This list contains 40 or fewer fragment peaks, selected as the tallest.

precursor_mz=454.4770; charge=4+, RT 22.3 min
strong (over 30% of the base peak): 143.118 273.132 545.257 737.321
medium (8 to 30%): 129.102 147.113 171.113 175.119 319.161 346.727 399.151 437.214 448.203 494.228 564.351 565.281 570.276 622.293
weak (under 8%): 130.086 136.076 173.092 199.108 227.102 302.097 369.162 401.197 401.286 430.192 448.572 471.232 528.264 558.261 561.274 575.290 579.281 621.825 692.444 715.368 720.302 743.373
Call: RQEGSKDEGLGLPEGDK 0.99
Calculated monoisotopic mass: 1813.8806 Da
Matched intensity: 39%
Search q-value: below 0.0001
From protein: ATP-dependent Clp protease proteolytic subunit (clpP, A1AXZ0)
Position in protein: 18-34
Organism: Paracoccus denitrificans
Fragment matches:
y1+	147.113
y3+	319.161
y4+	448.203
y5+	545.257
y5++	273.132
y7+	715.368
b4+	471.232
b5+	558.261
b7++	401.197
b9++	494.228
b11++	579.281
y1-H2O+	129.102
y1-NH3+	130.086
y4-H2O+	430.192
b11-H2O++	570.276
int. DEG	302.097
int. PEGD	399.151

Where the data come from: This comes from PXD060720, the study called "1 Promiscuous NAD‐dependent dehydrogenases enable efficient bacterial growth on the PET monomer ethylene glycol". Material from Paracoccus denitrificans SD1 was analysed. The proteins underwent trypsin digestion. Acquired on Orbitrap Exploris 480 with HCD.